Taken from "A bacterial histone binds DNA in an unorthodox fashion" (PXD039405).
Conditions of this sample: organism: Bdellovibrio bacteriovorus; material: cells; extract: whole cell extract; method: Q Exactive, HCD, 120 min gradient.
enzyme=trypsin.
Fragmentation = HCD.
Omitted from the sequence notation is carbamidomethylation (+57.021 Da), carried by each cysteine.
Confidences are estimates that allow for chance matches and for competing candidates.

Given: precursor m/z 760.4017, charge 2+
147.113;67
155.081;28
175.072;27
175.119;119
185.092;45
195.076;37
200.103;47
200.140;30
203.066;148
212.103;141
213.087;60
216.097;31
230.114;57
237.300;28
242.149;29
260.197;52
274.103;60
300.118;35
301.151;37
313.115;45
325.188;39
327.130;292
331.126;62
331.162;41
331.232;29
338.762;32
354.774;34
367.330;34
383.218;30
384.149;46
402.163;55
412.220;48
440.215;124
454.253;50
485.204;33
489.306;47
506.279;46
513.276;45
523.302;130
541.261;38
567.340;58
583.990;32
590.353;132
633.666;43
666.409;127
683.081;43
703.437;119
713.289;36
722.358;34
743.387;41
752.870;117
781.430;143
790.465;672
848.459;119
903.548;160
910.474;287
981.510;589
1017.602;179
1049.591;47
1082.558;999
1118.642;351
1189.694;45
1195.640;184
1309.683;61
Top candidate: SDAGATNLSITSAALK
ID confidence: high
Mods: none | Molecular formula: C63H110N18O25 | Explained intensity: 38% | Bonds covered: 13 of 15 | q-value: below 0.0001 | Species: Bdellovibrio bacteriovorus | Residues the ladder does not order: S1-D2, S12-A13
Assignments: y1 147.113 | a2 175.072 | int. AGA 200.103 | b2 203.066 | int. GAT-H2O 212.103 | int. GAT 230.114 | y2 260.197 | b3 274.103 | int. AGAT 301.151 | b4-H2O 313.115 | b4 331.126 | int. TSAA 331.162 | y3 331.232 | b5-H2O 384.149 | b5 402.163 | b6-H2O 485.204 | y5 489.306 | y6 590.353 | y7 703.437 | y8 790.465 | y9 903.548 | y10 1017.602 | y11 1118.642 | y12 1189.694